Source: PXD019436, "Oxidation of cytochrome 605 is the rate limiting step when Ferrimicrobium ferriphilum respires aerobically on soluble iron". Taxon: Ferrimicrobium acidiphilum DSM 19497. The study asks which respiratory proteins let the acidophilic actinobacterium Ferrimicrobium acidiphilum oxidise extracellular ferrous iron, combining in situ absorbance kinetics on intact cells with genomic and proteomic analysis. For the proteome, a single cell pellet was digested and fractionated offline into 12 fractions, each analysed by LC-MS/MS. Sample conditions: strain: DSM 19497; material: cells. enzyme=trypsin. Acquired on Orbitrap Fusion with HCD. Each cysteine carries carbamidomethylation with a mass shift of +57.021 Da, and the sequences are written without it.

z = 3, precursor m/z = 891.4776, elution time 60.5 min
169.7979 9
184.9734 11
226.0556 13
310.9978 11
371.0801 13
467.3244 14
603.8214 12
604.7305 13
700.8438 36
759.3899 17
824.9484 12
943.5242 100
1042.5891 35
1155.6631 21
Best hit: TGINGLSIADEVTM(+15.99)VIVPDLVTAATR (confidence 60%)
Ions assigned:
ion	m/z
y9	943.5242
y10 +V	1042.5891
y11 +I	1155.6631